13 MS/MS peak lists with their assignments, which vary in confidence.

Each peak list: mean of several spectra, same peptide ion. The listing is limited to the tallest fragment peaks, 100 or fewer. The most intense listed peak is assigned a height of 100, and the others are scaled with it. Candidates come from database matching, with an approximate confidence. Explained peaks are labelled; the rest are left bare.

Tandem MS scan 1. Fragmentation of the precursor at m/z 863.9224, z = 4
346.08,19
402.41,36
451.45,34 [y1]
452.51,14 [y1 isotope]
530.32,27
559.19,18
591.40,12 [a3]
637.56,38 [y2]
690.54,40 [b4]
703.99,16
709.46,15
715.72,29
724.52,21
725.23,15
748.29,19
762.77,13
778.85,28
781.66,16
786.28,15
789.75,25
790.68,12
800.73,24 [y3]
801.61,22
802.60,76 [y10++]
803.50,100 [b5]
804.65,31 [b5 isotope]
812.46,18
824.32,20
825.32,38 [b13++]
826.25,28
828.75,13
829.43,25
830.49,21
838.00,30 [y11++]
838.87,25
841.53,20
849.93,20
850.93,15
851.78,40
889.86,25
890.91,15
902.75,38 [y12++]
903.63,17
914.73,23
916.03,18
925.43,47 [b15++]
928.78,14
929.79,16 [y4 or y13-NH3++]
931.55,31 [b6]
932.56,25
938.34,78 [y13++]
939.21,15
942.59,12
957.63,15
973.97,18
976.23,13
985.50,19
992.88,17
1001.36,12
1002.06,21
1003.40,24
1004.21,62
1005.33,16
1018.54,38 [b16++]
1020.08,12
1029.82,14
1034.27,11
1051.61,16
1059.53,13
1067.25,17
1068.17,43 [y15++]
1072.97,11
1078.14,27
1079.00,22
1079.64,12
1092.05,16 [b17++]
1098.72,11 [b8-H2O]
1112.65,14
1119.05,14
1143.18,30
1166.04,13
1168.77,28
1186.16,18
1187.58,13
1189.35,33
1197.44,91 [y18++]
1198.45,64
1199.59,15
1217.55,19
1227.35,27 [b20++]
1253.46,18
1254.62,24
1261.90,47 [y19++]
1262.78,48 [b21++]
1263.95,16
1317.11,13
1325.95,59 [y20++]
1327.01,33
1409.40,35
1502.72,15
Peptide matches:
1) (itraq8)-GEQAIQQGDSEMAEAWFAQAAEYWK(itraq8) [0.99]

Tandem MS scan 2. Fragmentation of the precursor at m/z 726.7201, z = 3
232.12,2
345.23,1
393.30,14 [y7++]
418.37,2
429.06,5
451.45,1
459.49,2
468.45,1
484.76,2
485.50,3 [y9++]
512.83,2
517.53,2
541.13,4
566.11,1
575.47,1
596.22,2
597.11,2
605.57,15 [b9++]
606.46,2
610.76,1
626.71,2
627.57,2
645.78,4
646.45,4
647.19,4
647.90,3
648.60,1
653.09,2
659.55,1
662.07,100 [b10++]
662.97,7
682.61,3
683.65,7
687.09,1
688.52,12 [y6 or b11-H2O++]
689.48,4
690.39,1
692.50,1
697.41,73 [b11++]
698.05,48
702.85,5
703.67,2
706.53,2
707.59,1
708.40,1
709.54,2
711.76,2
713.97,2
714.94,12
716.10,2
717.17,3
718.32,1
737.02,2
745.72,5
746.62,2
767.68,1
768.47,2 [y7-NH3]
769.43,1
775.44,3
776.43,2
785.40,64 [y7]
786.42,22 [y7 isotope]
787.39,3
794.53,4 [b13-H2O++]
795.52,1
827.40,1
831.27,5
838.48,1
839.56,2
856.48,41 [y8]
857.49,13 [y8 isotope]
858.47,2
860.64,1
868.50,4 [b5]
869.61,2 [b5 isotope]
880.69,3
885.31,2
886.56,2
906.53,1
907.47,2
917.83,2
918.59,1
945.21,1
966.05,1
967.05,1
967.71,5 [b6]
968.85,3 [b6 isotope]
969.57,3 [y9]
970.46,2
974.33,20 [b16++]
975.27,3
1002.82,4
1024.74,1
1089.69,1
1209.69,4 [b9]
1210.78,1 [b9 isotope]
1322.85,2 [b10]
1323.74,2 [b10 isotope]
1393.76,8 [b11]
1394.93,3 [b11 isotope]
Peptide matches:
1) (itraq8)-YVDSVVGGQIAPDNNIGR [0.99]

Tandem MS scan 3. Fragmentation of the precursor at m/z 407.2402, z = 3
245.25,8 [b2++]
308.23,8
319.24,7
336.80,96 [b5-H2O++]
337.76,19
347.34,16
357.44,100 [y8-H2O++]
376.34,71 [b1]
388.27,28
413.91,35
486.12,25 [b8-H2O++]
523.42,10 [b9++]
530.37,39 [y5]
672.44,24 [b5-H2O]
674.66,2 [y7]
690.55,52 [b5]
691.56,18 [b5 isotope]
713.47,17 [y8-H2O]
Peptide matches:
1) (itraq8)-ALGSGLNAGR [0.90]

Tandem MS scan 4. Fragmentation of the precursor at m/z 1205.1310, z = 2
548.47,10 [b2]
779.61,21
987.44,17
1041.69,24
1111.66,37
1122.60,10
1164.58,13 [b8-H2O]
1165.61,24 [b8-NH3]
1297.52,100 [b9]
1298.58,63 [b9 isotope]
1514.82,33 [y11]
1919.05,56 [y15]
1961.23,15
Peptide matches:
1) (itraq8)-WGFTVDGDDLFQSVSK(itraq8) [0.90]

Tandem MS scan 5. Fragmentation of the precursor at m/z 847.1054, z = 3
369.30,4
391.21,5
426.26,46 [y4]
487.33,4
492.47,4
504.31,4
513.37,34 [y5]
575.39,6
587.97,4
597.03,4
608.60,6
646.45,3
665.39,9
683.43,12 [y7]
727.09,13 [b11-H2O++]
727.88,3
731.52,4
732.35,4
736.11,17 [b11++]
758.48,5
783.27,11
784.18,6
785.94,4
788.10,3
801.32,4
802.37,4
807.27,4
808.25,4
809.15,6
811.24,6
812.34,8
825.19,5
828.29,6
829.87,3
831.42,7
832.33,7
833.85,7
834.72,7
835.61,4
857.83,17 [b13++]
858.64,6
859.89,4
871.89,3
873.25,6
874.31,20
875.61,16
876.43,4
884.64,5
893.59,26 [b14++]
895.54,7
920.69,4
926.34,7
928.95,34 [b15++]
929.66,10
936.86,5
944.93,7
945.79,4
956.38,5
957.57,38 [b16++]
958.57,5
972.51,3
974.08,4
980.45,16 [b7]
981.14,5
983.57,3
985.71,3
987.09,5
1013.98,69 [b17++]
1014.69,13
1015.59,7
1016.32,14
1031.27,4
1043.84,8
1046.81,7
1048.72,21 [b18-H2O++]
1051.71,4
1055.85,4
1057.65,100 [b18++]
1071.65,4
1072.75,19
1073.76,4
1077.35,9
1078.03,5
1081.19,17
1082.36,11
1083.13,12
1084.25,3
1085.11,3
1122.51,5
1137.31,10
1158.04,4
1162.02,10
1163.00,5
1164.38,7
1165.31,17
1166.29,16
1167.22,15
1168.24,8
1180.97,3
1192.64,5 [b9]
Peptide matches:
1) (itraq8)-DTSGVSEVIYDMIAAGLSPGPR [0.90]

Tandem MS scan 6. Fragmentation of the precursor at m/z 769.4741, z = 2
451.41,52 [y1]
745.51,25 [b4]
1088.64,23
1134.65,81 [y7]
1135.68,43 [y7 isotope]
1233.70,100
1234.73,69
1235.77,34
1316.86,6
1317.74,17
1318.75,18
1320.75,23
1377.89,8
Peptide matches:
1) (itraq8)-VLEVNVEK(itraq8) [0.90]

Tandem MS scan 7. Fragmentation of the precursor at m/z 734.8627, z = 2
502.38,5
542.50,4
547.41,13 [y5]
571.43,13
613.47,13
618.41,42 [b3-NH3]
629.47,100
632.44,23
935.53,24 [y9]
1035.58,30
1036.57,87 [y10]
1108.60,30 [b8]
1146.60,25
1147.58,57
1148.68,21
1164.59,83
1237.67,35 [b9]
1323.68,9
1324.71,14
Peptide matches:
1) (itraq8)-QTTQ(deam)ASGEEGR [0.70]
2) (itraq8)-Q(deam)TTQASGEEGR [0.30]
The site of the modification is ambiguous.

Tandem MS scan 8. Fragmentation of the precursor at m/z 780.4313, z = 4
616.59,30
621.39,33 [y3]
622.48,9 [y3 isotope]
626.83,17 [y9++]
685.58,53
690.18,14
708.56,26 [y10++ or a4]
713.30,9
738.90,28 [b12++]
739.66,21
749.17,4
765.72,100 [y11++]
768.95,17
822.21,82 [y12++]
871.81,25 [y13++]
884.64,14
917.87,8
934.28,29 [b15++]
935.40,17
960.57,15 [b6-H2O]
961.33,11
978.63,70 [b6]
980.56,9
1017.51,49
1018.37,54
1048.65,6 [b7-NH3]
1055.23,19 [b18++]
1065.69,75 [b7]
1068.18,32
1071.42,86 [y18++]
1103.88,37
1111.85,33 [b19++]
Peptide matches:
1) (itraq8)-FGNIEISPSAGVLNYGQGLFEGLK(itraq8) [0.90]

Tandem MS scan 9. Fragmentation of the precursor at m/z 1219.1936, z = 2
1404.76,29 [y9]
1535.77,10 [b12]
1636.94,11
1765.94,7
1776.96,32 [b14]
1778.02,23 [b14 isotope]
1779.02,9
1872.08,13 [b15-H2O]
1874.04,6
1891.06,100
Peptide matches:
1) (itraq8)-GVLVESGSPEEFQLLPK(itraq8) [0.60]

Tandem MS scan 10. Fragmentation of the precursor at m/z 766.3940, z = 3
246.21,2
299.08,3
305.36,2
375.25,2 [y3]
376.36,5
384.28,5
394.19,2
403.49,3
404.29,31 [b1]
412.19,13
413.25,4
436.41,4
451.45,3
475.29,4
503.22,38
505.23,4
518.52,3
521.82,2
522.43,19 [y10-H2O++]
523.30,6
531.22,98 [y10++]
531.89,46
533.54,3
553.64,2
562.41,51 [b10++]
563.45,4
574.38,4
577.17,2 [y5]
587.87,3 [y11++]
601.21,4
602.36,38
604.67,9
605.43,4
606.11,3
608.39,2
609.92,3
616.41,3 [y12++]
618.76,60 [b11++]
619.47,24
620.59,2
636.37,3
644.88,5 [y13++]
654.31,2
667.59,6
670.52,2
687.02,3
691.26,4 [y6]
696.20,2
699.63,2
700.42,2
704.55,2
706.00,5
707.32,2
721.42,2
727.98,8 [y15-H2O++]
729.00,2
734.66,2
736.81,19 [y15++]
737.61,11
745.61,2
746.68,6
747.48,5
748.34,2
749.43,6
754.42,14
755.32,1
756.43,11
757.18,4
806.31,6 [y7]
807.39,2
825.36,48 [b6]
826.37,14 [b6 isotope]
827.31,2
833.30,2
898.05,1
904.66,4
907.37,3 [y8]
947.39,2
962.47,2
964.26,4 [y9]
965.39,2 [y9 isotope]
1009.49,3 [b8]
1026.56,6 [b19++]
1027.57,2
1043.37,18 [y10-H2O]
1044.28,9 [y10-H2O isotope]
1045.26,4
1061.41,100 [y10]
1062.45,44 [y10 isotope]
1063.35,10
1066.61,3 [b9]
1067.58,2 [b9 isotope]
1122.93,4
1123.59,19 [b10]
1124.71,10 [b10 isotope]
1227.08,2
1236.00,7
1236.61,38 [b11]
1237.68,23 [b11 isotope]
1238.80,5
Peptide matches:
1) (itraq8)-VGGPPLPSGGLPGTDNSDQ(deam)AR [0.85]
2) (itraq8)-VGGPPLPSGGLPGTDN(deam)SDQAR [0.10]
The site of the modification is ambiguous.

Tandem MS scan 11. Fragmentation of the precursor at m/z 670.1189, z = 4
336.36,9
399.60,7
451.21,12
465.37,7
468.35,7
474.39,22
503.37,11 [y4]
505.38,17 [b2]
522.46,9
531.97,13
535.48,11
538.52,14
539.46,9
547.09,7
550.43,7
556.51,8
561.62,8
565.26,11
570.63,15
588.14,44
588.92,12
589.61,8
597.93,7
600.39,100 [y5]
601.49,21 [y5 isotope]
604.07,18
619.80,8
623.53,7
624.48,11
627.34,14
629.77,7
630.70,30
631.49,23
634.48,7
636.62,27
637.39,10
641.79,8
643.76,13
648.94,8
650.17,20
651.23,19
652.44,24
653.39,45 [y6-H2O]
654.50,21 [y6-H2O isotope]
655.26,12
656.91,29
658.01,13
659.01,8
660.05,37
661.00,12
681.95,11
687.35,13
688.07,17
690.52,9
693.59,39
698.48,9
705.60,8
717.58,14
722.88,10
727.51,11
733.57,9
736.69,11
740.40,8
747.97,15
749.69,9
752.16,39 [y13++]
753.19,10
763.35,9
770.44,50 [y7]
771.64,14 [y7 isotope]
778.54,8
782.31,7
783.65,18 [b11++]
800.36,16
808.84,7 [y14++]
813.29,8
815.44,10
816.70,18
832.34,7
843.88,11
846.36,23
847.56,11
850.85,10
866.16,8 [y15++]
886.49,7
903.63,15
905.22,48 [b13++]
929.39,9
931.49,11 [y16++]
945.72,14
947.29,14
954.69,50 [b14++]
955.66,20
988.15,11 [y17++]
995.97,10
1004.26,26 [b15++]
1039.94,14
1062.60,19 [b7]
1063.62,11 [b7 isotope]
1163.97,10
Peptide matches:
1) (itraq8)-SIPTIMDIYNLQDVVAPSQLR [0.99]

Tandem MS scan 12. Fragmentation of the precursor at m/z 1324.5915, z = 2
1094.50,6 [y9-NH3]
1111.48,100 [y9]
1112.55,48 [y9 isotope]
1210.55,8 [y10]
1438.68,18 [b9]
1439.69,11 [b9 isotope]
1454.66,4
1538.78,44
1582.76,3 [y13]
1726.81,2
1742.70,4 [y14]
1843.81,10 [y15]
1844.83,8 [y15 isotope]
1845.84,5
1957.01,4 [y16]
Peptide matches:
1) (itraq8)-EEEITC(cam)EENVPFTC(cam)SQTDR [0.90]

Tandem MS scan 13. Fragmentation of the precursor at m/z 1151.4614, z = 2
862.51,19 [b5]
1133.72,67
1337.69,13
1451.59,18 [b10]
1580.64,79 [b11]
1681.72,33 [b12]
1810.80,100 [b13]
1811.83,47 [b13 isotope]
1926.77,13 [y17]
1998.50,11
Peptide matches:
1) (itraq8)-AVEEEDDDEDETEGSEEA [0.90]

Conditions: The sample derives from Arabidopsis thaliana. How were the ions fragmented? By CID. The fragment scans are low resolution (about ±0.5 m/z).